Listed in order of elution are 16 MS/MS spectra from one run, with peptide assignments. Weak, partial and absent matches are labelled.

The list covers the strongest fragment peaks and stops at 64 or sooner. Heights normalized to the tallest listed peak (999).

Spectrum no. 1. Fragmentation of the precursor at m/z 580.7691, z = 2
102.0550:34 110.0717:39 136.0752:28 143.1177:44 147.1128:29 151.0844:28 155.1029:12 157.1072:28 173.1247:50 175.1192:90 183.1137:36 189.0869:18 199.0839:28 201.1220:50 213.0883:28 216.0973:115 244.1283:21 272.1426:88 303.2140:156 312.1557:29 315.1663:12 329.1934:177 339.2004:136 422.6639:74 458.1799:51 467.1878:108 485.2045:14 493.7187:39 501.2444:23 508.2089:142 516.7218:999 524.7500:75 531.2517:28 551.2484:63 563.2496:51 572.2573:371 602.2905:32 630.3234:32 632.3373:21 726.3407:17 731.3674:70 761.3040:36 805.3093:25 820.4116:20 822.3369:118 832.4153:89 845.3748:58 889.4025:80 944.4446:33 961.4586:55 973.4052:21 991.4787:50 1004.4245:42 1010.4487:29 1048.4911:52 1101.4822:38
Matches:
1. TNVDQTGDPGR via the M+1 peak - 0.75
2. anything else - 0.25
Observed mass: 1159.524 Da (M+1 peak)
Marked peaks:
- y3+, 329.1934
- b2+, 216.0973
- y1+, 175.1192
- y8+, 845.3748
- y9+, 944.4446
- y6+, 602.2905
- y1-H2O+, 157.1072
- y5+, 501.2444
- b3+, 315.1663

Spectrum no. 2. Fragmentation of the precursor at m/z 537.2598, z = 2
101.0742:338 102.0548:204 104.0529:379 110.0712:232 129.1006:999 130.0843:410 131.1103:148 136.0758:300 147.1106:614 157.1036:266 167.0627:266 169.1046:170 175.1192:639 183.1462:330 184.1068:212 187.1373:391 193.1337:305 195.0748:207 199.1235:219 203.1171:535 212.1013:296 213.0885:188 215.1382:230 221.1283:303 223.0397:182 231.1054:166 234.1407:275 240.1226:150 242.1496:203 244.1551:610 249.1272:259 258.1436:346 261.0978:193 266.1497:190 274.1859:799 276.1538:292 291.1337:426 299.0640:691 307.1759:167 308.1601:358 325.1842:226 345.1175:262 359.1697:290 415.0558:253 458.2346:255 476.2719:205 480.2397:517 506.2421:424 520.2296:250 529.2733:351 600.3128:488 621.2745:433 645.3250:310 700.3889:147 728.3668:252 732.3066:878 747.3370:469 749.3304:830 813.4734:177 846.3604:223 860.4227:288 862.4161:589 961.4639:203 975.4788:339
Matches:
1. NPLQDTEEK - 0.99
Modified residues: none
Molecular formula: C44H72N12O19
Bond coverage: 7 of 8
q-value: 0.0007
Species: Gallus gallus
Observed mass: 1072.505 Da
Peptide ends: one end was not made by the enzyme
Marked peaks:
- y1-H2O+, 129.1006
- y6-NH3+, 732.3066
- y6+, 749.3304
- y1+, 147.1106
- y7+, 862.4161
- y8++, 480.2397
- y5+, 621.2745
- y4+, 506.2421
- y1-NH3+, 130.0843
- b3-NH3+, 308.1601
- y2-H2O+, 258.1436
- b2+, 212.1013
- y2+, 276.1538
- b3+, 325.1842
- a2+, 184.1068
- b2-NH3+, 195.0748
- immonium E, 102.0548
- b3-H2O+, 307.1759

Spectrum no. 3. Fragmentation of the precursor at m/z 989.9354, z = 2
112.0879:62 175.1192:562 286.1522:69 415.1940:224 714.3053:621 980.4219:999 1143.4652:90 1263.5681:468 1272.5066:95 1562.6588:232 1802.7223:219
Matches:
1. REEPSDNWEETSGAVDR via the M+2 peak - 0.90
Modified residues: none
Molecular formula: C80H121N25O34
Bond coverage: 6 of 16
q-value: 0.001
Species: Gallus gallus
Observed mass: 1977.856 Da (M+2 peak)
Marked peaks:
- precursor-NH3++, 980.4219
- b6+, 714.3053
- y1+, 175.1192
- y11+, 1263.5681
- y14+, 1562.6588
- b3+, 415.1940
- b16+, 1802.7223
- b10+, 1272.5066
- b9+, 1143.4652
- b2+, 286.1522
- immonium R-NH3, 112.0879

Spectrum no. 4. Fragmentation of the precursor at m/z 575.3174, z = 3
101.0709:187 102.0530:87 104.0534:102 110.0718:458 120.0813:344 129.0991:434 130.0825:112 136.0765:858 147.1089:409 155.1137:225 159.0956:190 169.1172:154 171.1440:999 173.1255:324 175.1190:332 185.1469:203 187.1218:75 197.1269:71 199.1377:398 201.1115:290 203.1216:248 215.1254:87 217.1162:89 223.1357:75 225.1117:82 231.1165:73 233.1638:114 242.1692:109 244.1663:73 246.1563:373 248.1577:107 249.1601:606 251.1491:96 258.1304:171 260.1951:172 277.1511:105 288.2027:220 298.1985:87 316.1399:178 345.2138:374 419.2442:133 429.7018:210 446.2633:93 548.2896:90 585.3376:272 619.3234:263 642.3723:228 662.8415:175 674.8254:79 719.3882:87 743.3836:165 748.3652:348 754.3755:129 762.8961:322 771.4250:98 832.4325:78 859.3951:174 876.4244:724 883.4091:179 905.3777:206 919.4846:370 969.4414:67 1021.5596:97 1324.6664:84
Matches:
1. VVSISSEHLEPVTPTK via the M+1 peak - 0.99
Modified residues: none
Molecular formula: C76H127N19O26
Bond coverage: 10 of 15
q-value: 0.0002
Species: Gallus gallus
Observed mass: 1722.930 Da (M+1 peak)
Marked peaks:
- immonium H, 110.0718
- y3+, 345.2138
- y14++, 762.8961
- y11++, 619.3234
- y6+, 642.3723
- y12++, 662.8415
- y14-NH3++, 754.3755
- y2+, 248.1577
- y7+, 771.4250
- y9+, 1021.5596
- y4+, 446.2633
- y13++, 719.3882
- y12+, 1324.6664

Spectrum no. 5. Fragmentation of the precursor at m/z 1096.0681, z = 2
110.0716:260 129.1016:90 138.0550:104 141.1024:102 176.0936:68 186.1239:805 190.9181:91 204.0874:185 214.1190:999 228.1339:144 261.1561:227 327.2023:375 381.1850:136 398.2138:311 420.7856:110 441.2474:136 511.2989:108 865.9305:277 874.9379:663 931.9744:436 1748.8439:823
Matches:
1. NVINPSEENPVKEEVLHNK via the M+2 peak - 0.90
Modified residues: none
Molecular formula: C94H153N27O33
Bond coverage: 6 of 18
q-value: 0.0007
Species: Gallus gallus
Observed mass: 2190.122 Da (M+2 peak)
Marked peaks:
- b2+, 214.1190
- a2+, 186.1239
- y15++, 874.9379
- y16++, 931.9744
- b3+, 327.2023
- y3+, 398.2138
- y15-H2O++, 865.9305
- immonium H, 110.0716
- y2+, 261.1561
- IN internal, 228.1339
- y3-NH3+, 381.1850
- b4+, 441.2474
- y4+, 511.2989
- y1-H2O+, 129.1016

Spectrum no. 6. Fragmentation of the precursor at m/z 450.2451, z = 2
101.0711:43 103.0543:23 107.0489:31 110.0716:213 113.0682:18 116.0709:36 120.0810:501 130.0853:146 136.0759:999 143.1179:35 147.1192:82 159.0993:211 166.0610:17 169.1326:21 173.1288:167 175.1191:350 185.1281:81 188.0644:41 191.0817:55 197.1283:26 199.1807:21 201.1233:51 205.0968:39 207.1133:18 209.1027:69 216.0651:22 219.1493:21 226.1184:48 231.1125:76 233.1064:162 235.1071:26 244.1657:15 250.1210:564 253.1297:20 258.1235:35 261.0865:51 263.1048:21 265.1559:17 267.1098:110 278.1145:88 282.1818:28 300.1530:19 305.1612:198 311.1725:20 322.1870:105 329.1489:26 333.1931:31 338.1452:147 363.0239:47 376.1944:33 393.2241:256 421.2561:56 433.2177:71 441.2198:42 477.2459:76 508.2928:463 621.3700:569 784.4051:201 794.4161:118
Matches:
1. NYLSVFR via the M+1 peak - 0.98
Modified residues: none
Molecular formula: C42H63N11O11
Bond coverage: 5 of 6
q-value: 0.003
Observed mass: 898.476 Da (M+1 peak)
Marked peaks:
- immonium Y, 136.0759
- y5+, 621.3700
- a2+, 250.1210
- immonium F, 120.0810
- y4+, 508.2928
- y1+, 175.1191
- y2-NH3+, 305.1612
- LS-CO internal, 173.1288
- y2+, 322.1870
- b2+, 278.1145
- y3+, 421.2561
- LS internal, 201.1233
- b2-NH3+, 261.0865

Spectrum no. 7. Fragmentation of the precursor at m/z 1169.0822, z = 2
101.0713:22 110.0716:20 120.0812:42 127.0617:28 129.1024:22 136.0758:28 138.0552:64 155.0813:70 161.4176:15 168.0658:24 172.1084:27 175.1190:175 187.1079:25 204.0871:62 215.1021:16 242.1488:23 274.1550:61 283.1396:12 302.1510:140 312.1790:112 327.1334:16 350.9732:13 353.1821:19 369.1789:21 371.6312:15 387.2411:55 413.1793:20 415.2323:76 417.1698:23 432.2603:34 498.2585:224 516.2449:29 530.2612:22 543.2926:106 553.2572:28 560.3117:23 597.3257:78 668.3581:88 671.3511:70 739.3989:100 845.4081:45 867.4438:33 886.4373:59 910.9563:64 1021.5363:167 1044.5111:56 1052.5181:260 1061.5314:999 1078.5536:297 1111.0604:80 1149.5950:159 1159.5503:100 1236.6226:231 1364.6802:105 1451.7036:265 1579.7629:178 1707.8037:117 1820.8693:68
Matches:
1. DVPGFLQQSQSAGPGQAAVWHR via the M+1 peak - 0.99
Modified residues: none
Molecular formula: C103H154N32O31
Bond coverage: 19 of 21
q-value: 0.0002
Species: Gallus gallus
Observed mass: 2336.150 Da (M+1 peak)
Marked peaks:
- y20++, 1061.5314
- y10+, 1078.5536
- y14+, 1451.7036
- y20-H2O++, 1052.5181
- y12+, 1236.6226
- y3+, 498.2585
- y15+, 1579.7629
- y1+, 175.1190
- y9+, 1021.5363
- y11+, 1149.5950
- PGF internal, 302.1510
- y16+, 1707.8037
- y2+, 312.1790
- PGFLQ internal, 543.2926
- y13+, 1364.6802
- y6+, 739.3989
- y5+, 668.3581
- y21++, 1111.0604
- y4+, 597.3257
- PGFL internal, 415.2323
- PGFLQQ internal, 671.3511
- PG internal, 155.0813
- b19-H2O+, 1820.8693
- y17++, 910.9563
- y16-H2O++, 845.4081
- immonium F, 120.0812
- y7+, 867.4438
- b5+, 516.2449
- a2+, 187.1079
- LQ internal, 242.1488
- immonium Q, 101.0713
- b4+, 369.1789
- immonium H, 110.0716
- b2+, 215.1021
- PGQ internal, 283.1396

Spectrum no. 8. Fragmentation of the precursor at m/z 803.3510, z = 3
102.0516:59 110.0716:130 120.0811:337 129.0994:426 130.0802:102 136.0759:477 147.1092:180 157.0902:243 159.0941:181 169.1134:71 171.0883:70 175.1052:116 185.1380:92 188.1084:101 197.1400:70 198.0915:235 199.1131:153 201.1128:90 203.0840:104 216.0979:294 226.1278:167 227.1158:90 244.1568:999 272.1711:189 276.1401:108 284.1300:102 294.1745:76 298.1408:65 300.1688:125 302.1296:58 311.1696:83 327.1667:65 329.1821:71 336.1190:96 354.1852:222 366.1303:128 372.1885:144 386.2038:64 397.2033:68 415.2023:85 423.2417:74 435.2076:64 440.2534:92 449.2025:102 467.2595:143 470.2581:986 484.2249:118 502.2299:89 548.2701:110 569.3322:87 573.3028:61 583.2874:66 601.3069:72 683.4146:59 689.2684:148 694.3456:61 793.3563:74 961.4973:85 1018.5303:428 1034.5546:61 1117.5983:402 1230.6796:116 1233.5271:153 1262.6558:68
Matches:
1. SDYISDFQFAPNQTQEMEEK via the M+1 peak - 0.40
2. anything else - 0.60
Observed mass: 2407.031 Da (M+1 peak)
Marked peaks:
- immonium Y, 136.0759
- immonium F, 120.0811
- y10+, 1233.5271
- b3+, 366.1303

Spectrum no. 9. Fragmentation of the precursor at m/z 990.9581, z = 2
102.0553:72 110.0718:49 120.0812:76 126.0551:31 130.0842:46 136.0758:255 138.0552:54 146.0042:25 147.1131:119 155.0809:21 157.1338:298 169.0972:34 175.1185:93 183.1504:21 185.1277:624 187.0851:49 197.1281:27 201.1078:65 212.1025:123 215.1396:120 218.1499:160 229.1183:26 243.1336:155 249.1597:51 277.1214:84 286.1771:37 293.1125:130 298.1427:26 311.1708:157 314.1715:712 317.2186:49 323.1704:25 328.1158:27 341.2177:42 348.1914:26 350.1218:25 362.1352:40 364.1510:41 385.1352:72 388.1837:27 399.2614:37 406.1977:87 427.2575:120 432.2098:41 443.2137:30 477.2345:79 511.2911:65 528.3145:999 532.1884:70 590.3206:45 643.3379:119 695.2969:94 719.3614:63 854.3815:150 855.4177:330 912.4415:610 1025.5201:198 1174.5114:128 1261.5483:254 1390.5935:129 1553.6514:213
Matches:
1. ALEIYESC(+45.99)LGPDDPNVAK via the M+1 peak - 0.99
Modified residues: methylthio (MMTS) blocking on C8
Molecular formula: C85H134N20O30S2
Bond coverage: 14 of 17
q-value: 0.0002
Species: Gallus gallus
Observed mass: 1979.902 Da (M+1 peak)
Marked peaks:
- y5+, 528.3145
- b3+, 314.1715
- b2+, 185.1277
- y9+, 912.4415
- y8+, 855.4177
- a2+, 157.1338
- immonium Y, 136.0758
- y12+, 1261.5483
- y14+, 1553.6514
- y10+, 1025.5201
- y2+, 218.1499
- PNV internal, 311.1708
- LE internal, 243.1336
- YE internal, 293.1125
- y13+, 1390.5935
- y11+, 1174.5114
- PN internal, 212.1025
- LE-CO internal, 215.1396
- b4+, 427.2575
- y6+, 643.3379
- y1+, 147.1131
- EIY internal, 406.1977
- immonium E, 102.0553
- GPDD internal, 385.1352
- y5-NH3+, 511.2911
- b6+, 719.3614
- y3+, 317.2186
- y1-NH3+, 130.0842
- b5+, 590.3206
- a3+, 286.1771
- a4+, 399.2614
- EIY-H2O internal, 388.1837
- PDD internal, 328.1158
- SC(+45.99)L internal, 350.1218
- GP internal, 155.0809

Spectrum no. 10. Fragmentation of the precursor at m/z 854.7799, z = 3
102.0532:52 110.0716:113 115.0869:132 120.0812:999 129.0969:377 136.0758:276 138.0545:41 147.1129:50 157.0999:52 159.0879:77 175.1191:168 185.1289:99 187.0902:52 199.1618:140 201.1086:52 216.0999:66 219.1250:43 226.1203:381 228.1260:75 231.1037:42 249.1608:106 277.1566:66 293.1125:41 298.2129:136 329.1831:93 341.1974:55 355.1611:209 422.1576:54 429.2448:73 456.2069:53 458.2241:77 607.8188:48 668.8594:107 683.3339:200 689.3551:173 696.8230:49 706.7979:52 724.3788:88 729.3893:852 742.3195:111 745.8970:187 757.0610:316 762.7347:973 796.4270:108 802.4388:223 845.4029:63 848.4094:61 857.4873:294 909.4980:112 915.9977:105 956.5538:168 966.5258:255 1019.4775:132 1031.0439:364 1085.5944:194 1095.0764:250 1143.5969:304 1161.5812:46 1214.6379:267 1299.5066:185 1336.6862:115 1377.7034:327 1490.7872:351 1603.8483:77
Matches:
1. AGFPQETNLILYEEVKPNLTER via the M+1 peak - 0.99
Modified residues: none
Molecular formula: C115H181N29O37
Bond coverage: 14 of 21
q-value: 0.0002
Species: Gallus gallus
Observed mass: 2561.318 Da (M+1 peak)
Marked peaks:
- immonium F, 120.0812
- y19+++, 762.7347
- y6+, 729.3893
- PQ internal, 226.1203
- y17++, 1031.0439
- y12+, 1490.7872
- y11+, 1377.7034
- y19++, 1143.5969
- y7+, 857.4873
- immonium Y, 136.0758
- y10+, 1214.6379
- y16++, 966.5258
- y18++, 1095.0764
- y13++, 802.4388
- PQE internal, 355.1611
- PQETNL internal, 683.3339
- y9+, 1085.5944
- y12++, 745.8970
- y11++, 689.3551
- y1+, 175.1191
- y8+, 956.5538
- LY-CO internal, 249.1608
- y15++, 915.9977
- TNL internal, 329.1831
- ETNL internal, 458.2241
- y7++, 429.2448
- TN internal, 216.0999
- LY internal, 277.1566
- YEE internal, 422.1576
- PQET internal, 456.2069
- y10++, 607.8188
- YE internal, 293.1125

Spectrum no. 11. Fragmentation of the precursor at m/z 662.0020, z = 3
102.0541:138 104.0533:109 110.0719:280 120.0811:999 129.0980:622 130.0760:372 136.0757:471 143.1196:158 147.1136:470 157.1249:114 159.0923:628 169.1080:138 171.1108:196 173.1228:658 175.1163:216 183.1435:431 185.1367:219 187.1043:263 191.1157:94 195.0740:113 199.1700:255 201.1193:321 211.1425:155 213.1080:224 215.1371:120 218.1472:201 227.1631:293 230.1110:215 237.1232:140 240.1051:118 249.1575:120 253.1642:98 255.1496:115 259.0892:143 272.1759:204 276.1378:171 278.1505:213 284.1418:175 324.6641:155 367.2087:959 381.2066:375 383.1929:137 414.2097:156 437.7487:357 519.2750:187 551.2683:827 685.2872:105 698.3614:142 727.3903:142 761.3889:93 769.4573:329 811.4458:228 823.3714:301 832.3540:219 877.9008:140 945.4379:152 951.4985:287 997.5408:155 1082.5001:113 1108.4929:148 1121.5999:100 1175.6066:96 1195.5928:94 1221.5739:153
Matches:
1. RQEHPILYLFYEDMK via the M+2 peak - 0.99
Modified residues: none
Molecular formula: C92H136N22O25S
Bond coverage: 10 of 14
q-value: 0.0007
Observed mass: 1982.984 Da (M+2 peak)
Marked peaks:
- immonium F, 120.0811
- b4+, 551.2683
- immonium Y, 136.0757
- y1+, 147.1136
- b6++, 381.2066
- b7++, 437.7487
- immonium H, 110.0719
- y6+, 832.3540
- y2+, 278.1505
- b8++, 519.2750
- b4++, 276.1378
- b3+, 414.2097
- b5++, 324.6641
- y7+, 945.4379
- y8+, 1108.4929
- immonium E, 102.0541
- immonium M, 104.0533
- y5+, 685.2872

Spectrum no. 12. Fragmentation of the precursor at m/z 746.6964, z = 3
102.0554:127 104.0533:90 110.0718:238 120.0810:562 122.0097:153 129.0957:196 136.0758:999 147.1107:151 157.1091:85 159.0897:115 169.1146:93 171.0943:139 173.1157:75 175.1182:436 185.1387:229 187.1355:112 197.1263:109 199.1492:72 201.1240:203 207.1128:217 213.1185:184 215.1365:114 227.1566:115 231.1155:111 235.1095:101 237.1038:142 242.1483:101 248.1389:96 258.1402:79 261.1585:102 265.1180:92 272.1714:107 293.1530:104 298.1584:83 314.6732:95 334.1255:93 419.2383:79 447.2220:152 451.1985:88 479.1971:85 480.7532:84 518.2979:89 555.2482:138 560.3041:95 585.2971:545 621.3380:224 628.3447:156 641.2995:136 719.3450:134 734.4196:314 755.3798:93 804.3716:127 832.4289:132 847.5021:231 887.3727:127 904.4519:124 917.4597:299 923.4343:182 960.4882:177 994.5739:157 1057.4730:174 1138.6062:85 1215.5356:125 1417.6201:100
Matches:
1. RGYIGDGIQC(+45.99)LEEAVPPTDR via the M+3 peak - 0.80
2. anything else - 0.20
Observed mass: 2237.067 Da (M+3 peak)
Marked peaks:
- immonium Y, 136.0758
- y5+, 585.2971
- y1+, 175.1182
- b9+, 960.4882
- b10++, 555.2482
- b7+, 719.3450
- b8+, 832.4289
- immonium E, 102.0554
- y5++, 293.1530
- y1-H2O+, 157.1091

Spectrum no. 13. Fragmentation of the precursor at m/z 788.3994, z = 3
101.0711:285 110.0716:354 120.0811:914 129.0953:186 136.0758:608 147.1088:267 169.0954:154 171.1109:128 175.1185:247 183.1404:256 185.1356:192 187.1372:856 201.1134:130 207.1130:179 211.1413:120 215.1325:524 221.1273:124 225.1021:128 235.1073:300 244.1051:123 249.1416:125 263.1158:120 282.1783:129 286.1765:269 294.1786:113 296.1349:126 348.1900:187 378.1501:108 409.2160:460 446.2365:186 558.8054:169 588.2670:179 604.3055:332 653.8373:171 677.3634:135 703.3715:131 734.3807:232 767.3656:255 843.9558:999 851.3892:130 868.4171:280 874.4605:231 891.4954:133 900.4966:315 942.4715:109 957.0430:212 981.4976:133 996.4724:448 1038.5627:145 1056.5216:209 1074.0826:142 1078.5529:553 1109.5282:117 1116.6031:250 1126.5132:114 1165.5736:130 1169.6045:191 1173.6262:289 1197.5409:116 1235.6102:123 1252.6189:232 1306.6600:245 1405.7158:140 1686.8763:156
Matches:
1. HSAIPLDFDISSPLTYGTPSSR via the M+2 peak - 0.99
Modified residues: none
Molecular formula: C105H161N27O35
Bond coverage: 14 of 21
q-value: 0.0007
Species: Gallus gallus
Observed mass: 2362.176 Da (M+2 peak)
Marked peaks:
- immonium F, 120.0811
- immonium Y, 136.0758
- y10+, 1078.5529
- b4+, 409.2160
- b9+, 996.4724
- immonium H, 110.0716
- y6+, 604.3055
- y8+, 868.4171
- y7+, 767.3656
- y1+, 175.1185
- b7+, 734.3807
- y12+, 1252.6189
- y4+, 446.2365
- PLDFD internal, 588.2670
- y9+, 981.4976
- y11+, 1165.5736
- y8-NH3+, 851.3892
- AIP internal, 282.1783
- b2+, 225.1021
- b3+, 296.1349
- y12-NH3+, 1235.6102

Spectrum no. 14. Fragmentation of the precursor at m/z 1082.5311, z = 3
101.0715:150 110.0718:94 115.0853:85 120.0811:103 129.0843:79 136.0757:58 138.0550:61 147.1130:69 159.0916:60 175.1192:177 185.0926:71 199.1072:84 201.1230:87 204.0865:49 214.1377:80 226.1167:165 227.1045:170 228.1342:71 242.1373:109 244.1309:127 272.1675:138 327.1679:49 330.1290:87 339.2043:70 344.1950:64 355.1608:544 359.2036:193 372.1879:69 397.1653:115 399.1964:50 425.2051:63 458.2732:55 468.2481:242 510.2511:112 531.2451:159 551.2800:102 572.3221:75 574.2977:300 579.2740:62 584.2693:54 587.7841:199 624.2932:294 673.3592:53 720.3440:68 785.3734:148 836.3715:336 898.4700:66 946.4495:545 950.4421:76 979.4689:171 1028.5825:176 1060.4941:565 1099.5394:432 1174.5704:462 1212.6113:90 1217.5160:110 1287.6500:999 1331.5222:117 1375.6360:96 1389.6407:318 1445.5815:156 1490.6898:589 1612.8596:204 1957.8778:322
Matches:
1. MQHLNPDPQLIPEQITTDINPEC(+45.99)LVSPR via the M+1 peak - 0.99
Modified residues: methylthio (MMTS) blocking on C23
Molecular formula: C139H226N38O45S3
Bond coverage: 17 of 27
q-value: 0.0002
Species: Gallus gallus
Observed mass: 3244.571 Da (M+1 peak)
Marked peaks:
- b11+, 1287.6500
- y13+, 1490.6898
- y9+, 1060.4941
- y8+, 946.4495
- PEQ internal, 355.1608
- b10+, 1174.5704
- b7+, 836.3715
- y12+, 1389.6407
- b5+, 624.2932
- IPEQ internal, 468.2481
- b10++, 587.7841
- y3+, 359.2036
- y1+, 175.1192
- y17++, 979.4689
- PE internal, 227.1045
- PQ internal, 226.1167
- b9++, 531.2451
- immonium Q, 101.0715
- y2+, 272.1675
- b3+, 397.1653
- b4+, 510.2511
- PDPQL internal, 551.2800
- immonium H, 110.0718
- PE-CO internal, 199.1072
- LN internal, 228.1342
- SP internal, 185.0926
- PQL internal, 339.2043
- y6+, 720.3440
- y7++, 425.2051
- b10-NH3++, 579.2740
- y4+, 458.2732

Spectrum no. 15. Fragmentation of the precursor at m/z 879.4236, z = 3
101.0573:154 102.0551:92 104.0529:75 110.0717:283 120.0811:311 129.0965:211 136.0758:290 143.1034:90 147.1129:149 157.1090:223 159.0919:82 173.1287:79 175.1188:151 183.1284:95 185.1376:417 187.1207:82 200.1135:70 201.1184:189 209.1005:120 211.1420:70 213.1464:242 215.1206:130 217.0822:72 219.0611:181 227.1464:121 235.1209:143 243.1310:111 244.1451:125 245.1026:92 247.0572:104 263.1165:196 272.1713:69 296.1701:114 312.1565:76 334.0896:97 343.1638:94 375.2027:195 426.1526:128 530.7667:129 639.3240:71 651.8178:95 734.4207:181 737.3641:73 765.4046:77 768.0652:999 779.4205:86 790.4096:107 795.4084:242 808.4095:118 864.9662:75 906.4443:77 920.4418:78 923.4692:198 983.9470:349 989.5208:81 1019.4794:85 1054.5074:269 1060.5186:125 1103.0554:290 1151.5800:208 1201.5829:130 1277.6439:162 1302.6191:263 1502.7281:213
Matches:
1. C(+45.99)PSPPMFTLISIGGQHQGVYGFPR via the M+1 peak - 0.99
Modified residues: methylthio (MMTS) blocking on C1
Molecular formula: C119H179N31O31S3
Bond coverage: 13 of 23
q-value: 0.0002
Observed mass: 2635.249 Da (M+1 peak)
Marked peaks:
- y21+++, 768.0652
- immonium F, 120.0811
- immonium Y, 136.0758
- y20++, 1103.0554
- immonium H, 110.0717
- y12+, 1302.6191
- y7+, 795.4084
- y1-H2O+, 157.1090
- y14+, 1502.7281
- y21++, 1151.5800
- y8+, 923.4692
- a2+, 219.0611
- y1+, 175.1188
- y9++, 530.7667
- y9+, 1060.5186
- y15++, 808.4095
- b2+, 247.0572
- b3+, 334.0896
- y12++, 651.8178
- y8-NH3+, 906.4443
- y16++, 864.9662
- immonium M, 104.0529
- y5+, 639.3240
- y2+, 272.1713

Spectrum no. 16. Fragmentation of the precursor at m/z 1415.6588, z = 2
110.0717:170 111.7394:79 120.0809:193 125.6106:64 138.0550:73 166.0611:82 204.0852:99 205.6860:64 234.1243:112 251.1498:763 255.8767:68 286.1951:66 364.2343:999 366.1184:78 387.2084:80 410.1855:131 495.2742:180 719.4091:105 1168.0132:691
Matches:
1. IHIMPPEFSAC(+45.99)PLNTDEDVNNWLK via the M+1 peak - 0.60
2. anything else - 0.40
Observed mass: 2829.303 Da (M+1 peak)
Marked peaks:
- b3+, 364.2343
- b2+, 251.1498
- y20++, 1168.0132
- immonium F, 120.0809
- b4+, 495.2742
- immonium H, 110.0717

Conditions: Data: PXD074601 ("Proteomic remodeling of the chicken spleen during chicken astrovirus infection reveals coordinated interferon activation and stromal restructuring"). Species of origin: Gallus gallus. Proteins were proteolysed with trypsin. Note that the instrument was Q Exactive.